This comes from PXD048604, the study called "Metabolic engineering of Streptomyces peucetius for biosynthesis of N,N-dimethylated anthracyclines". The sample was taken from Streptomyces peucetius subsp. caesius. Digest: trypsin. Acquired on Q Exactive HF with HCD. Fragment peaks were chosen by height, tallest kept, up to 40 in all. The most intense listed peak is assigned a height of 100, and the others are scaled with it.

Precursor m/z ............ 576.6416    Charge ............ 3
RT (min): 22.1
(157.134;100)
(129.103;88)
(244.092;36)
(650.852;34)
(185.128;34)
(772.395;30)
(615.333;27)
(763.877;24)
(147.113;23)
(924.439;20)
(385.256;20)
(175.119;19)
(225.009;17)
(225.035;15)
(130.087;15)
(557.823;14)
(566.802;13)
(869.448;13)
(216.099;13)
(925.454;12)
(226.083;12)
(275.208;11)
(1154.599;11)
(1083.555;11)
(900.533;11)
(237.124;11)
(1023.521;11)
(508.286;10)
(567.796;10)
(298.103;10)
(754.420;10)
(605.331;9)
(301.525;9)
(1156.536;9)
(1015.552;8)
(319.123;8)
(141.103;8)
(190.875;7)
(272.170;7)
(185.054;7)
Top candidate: ALNEADVDNNRGALKK
Match probability: 99%
Modified residues: none | Formula: C71H122N24O26 | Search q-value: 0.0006 | Protein: Small ribosomal subunit protein uS9 (rpsI, A0ABY6IA84) | Residues: 125-140 | Precursor neutral mass: 1726.903 Da | Residues the ladder does not order: A1-L2, N3-E4, N9-L14
Fragment assignments: 147.113 [y1], 275.208 [y2], 900.533 [y8], 508.286 [y9²⁺], 557.823 [y10²⁺], 615.333 [y11²⁺], 650.852 [y12²⁺], 772.395 [y14²⁺], 185.128 [b2], 129.103 [y1-H2O], 130.087 [y1-NH3], 763.877 [y14-NH3²⁺], 157.134 [a2], 216.099 [int(NE-CO)], 226.083 [int(NE-H2O)], 244.092 [int(NE)]